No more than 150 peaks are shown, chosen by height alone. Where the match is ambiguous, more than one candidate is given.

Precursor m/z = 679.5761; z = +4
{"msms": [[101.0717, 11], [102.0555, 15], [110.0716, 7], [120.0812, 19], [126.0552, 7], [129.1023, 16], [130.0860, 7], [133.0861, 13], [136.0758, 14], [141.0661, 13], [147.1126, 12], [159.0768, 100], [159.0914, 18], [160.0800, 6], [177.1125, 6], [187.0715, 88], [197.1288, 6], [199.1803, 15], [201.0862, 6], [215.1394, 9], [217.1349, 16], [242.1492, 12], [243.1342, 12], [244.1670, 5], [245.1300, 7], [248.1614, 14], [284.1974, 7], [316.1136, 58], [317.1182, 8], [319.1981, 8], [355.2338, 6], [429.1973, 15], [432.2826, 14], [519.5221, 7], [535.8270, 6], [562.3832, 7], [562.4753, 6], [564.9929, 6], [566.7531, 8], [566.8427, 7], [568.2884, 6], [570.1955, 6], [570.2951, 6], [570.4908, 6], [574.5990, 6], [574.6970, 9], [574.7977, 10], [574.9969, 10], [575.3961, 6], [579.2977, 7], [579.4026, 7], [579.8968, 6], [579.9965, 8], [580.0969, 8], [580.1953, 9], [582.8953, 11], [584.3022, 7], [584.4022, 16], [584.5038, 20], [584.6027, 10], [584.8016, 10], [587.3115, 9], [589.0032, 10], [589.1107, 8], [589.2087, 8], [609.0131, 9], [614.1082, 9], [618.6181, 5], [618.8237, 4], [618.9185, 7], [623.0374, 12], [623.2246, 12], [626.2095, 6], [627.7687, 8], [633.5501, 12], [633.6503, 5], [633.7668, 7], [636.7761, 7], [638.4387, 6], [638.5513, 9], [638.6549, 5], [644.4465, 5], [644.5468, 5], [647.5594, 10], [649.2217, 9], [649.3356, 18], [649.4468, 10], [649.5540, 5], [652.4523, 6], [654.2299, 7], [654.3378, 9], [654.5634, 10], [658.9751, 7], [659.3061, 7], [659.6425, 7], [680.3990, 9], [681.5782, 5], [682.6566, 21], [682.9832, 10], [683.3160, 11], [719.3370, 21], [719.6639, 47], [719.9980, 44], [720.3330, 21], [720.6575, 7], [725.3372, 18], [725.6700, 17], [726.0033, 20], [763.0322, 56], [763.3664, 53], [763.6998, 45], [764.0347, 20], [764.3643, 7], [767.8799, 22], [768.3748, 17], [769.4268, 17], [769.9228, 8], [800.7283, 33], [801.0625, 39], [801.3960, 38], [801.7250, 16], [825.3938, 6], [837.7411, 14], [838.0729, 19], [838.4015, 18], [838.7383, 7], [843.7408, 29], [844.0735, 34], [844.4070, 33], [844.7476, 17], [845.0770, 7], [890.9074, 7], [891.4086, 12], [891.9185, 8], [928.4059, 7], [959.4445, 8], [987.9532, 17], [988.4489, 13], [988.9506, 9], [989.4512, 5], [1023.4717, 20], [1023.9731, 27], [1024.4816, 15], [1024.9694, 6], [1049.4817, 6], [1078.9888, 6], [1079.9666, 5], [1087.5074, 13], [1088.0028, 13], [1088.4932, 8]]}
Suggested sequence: DAELIQAGHMDSRLDELC[Carbamidomethyl]NDIATK
Probability: 99%
Lower-ranked matches: -
Modified residues: carbamidomethylation on C18 | Matched intensity: 55% | Source protein: Bromodomain-containing protein 8 (BRD8, Q9H0E9) | Protein positions: 125-148 | Residues whose order the peaks leave open: D1-A2, S12-E16, L17-D20
Fragment matches:
m/z 147.1126: y1
m/z 248.1614: y2
m/z 319.1981: y3
m/z 432.2826: y4
m/z 767.8799: y13(2+)
m/z 825.3938: y14(2+)
m/z 890.9074: y15(2+)
m/z 959.4445: y16(2+)
m/z 987.9532: y17(2+)
m/z 658.9751: y17(3+)
m/z 1023.4717: y18(2+)
m/z 682.6566: y18(3+)
m/z 1087.5074: y19(2+)
m/z 725.3372: y19(3+)
m/z 763.0322: y20(3+)
m/z 800.7283: y21(3+)
m/z 843.7408: y22(3+)
m/z 187.0715: b2
m/z 316.1136: b3
m/z 429.1973: b4
m/z 891.4086: b16(2+)
m/z 129.1023: y1-H2O
m/z 130.0860: y1-NH3
m/z 1078.9888: y19-NH3(2+)
m/z 1049.4817: b10-NH3
m/z 159.0768: a2
m/z 201.0862: internal AE
m/z 215.1394: internal EL-CO
m/z 242.1492: internal IQ
m/z 243.1342: internal EL
m/z 355.2338: internal LIQ
m/z 101.0717: imm. Q
m/z 102.0555: imm. E
m/z 110.0716: imm. H
m/z 160.0800: a2+i
m/z 317.1182: b3+i
m/z 659.3061: y17(3+)+i
m/z 659.6425: y17(3+)+2i
m/z 725.6700: y19(3+)+i
m/z 726.0033: y19(3+)+2i
m/z 763.3664: y20(3+)+i
m/z 763.6998: y20(3+)+2i
m/z 764.0347: y20(3+)+3i
m/z 768.3748: y13(2+)+i
m/z 801.0625: y21(3+)+i
m/z 801.3960: y21(3+)+2i
m/z 801.7250: y21(3+)+3i
m/z 844.0735: y22(3+)+i
m/z 844.4070: y22(3+)+2i
m/z 844.7476: y22(3+)+3i
m/z 988.4489: y17(2+)+i
m/z 988.9506: y17(2+)+2i
m/z 989.4512: y17(2+)+3i
m/z 1023.9731: y18(2+)+i
m/z 1024.4816: y18(2+)+2i
m/z 1088.0028: y19(2+)+i

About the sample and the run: Sample: Homo sapiens. Sample conditions: strain: HEK293T; medium: DMEM with 10% fetal calf serum and 2 mM glutamine; method: Q Exactive, HCD, label-free. The protein sample was treated with trypsin for digestion. Peptides were fragmented with HCD.